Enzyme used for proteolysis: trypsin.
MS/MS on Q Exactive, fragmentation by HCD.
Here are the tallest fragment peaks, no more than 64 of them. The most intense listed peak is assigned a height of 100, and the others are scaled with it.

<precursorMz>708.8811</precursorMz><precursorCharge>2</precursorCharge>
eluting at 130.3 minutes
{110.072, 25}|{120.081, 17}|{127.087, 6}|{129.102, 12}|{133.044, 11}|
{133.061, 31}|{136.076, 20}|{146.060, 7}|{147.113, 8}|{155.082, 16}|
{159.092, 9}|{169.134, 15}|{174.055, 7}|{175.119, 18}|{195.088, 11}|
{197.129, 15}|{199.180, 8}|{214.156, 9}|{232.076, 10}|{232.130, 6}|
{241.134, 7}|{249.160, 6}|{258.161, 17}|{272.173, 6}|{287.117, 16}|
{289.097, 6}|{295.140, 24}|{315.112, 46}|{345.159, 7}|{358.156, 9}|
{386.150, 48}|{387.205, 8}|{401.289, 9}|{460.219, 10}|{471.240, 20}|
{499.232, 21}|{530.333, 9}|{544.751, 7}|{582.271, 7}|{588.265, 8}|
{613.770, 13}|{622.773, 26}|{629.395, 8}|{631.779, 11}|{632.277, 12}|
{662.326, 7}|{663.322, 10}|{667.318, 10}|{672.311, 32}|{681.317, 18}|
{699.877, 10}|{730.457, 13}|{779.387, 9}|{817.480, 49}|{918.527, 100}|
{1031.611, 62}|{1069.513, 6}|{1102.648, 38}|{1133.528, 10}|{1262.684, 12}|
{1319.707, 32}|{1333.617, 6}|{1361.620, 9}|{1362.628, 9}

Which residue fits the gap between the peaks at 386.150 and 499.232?
A residue mass of 113.084, that of leucine or isoleucine (L/I), matches the observed gap of 113.082.

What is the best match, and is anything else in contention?
PGC(+57.02)ALTSTVEILR, secure, 99%

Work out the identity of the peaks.
* 175.119 = y1
* 401.289 = y3
* 530.333 = y4
* 629.395 = y5
* 817.480 = y7
* 918.527 = y8
* 1031.611 = y9
* 1102.648 = y10
* 1262.684 = y11
* 1319.707 = y12
* 155.082 = b2
* 315.112 = b3
* 386.150 = b4
* 499.232 = b5
* 582.271 = b6-H2O
* 127.087 = a2
* 287.117 = a3
* 358.156 = a4
* 471.240 = a5
* 699.877 = precursor-H2O++
* 232.076 = internal-C(+57.02)A
* 289.097 = internal-GC(+57.02)A
* 345.159 = internal-C(+57.02)AL
* 133.044 = imm C(cam)

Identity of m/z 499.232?
The m/z 499.232 peak is b5, meaning the first 5 residues (PGCAL), charge 1+.

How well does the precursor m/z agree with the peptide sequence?
Using the theoretical m/z of 708.8794, one obtains an error of +2.4 ppm.

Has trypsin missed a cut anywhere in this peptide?
Missed cleavages: none.